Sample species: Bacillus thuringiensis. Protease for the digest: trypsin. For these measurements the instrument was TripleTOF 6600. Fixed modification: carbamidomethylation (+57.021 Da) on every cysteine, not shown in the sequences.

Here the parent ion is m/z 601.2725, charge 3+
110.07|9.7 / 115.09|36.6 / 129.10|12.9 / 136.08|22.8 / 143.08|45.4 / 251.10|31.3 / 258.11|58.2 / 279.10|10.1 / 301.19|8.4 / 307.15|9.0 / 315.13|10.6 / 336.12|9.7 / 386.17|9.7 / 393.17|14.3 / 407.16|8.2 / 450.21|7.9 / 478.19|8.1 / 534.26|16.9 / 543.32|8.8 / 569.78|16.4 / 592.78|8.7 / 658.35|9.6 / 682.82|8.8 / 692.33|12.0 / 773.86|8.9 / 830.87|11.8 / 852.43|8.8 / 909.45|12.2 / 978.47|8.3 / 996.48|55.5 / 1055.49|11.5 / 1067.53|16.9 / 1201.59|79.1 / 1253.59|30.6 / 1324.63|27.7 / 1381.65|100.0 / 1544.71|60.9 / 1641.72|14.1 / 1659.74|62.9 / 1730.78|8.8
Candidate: AADYGADAASGGHDNKGPK
Conf.: high
PTMs: none
Calculated monoisotopic mass: 1800.8027 Da
Intensity explained: 81%
Bond coverage: 14 of 18
Assignments:
110.07|9.7 = imm H / 115.09|36.6 = a2 / 129.10|12.9 = y1-H2O / 136.08|22.8 = imm Y / 143.08|45.4 = b2 / 251.10|31.3 = internal DY-CO / 258.11|58.2 = b3 / 279.10|10.1 = internal DY / 301.19|8.4 = y3 / 307.15|9.0 = ? / 315.13|10.6 = internal GADA / 336.12|9.7 = internal DYG / 386.17|9.7 = ? / 393.17|14.3 = ? / 407.16|8.2 = internal ADYG / 450.21|7.9 = ? / 478.19|8.1 = b5 / 534.26|16.9 = y11++ / 543.32|8.8 = y5 / 569.78|16.4 = y12++ / 592.78|8.7 = ? / 658.35|9.6 = y6 / 682.82|8.8 = y15-NH3++ / 692.33|12.0 = ? / 773.86|8.9 = ? / 830.87|11.8 = ? / 852.43|8.8 = y8 / 909.45|12.2 = y9 / 978.47|8.3 = y10-H2O / 996.48|55.5 = y10 / 1055.49|11.5 = ? / 1067.53|16.9 = y11 / 1201.59|79.1 = ? / 1253.59|30.6 = y13 / 1324.63|27.7 = y14 / 1381.65|100.0 = y15 / 1544.71|60.9 = y16 / 1641.72|14.1 = y17-H2O / 1659.74|62.9 = y17 / 1730.78|8.8 = y18